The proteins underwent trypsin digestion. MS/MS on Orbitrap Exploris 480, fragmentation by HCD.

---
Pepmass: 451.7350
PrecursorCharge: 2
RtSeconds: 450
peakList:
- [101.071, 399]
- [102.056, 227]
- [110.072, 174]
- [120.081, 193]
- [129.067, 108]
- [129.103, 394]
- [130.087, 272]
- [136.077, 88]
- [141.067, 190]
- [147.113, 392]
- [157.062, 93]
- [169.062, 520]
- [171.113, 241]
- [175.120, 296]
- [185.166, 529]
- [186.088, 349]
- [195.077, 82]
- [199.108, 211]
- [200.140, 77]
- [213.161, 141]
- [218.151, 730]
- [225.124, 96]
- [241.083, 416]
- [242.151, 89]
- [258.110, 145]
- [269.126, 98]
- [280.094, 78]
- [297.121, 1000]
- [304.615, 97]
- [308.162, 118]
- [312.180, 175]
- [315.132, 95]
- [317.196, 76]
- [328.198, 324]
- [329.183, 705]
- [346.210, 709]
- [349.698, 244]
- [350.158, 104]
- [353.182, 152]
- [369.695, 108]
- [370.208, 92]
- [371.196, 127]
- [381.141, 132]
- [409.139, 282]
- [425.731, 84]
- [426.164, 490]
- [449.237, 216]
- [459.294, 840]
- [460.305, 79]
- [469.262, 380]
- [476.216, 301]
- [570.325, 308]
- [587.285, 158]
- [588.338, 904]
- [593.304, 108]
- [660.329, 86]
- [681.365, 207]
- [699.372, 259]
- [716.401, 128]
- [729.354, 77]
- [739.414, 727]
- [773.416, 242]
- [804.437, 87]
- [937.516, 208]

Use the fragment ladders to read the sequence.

Precursor neutral mass is 901.455 Da (m/z 451.7350, charge state 2+).

y ladder from the C-terminus, baseline water + proton = 19.018:
y1 147.113: +128.095 = K
y2 218.151: +71.038 = A
y3 346.210: +128.059 = Q
y4 459.294: +113.084 = L/I
y5 588.338: +129.044 = E
y6 716.401: +128.063 = Q
y7 773.416: +57.015 = G
What is left from the last y ion to MH+: 129.05 = E

The match is the peptide EGQEIQAK. Its calculated mass is 901.451 Da. Telling L from I takes more than these masses.

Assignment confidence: firm, 99%
What each peak is:
- y1, 147.113
- y2, 218.151
- y3, 346.210
- y4, 459.294
- y5, 588.338
- y6, 716.401
- y7, 773.416
- b3, 315.132
- y1-H2O, 129.103
- y1-NH3, 130.087
- y2-H2O, 200.140
- y3-H2O, 328.198
- y3-NH3, 329.183
- y5-H2O, 570.325
- y6-NH3, 699.372
- y6-H2O++, 349.698
- b2-H2O, 169.062
- b3-H2O, 297.121
- b4-H2O, 426.164
- a1, 102.056
- GQ internal, 186.088
- IQ internal, 242.151
- QE internal, 258.110
- QEI-H2O internal, 353.182
- QEI internal, 371.196
- imm(Q), 101.071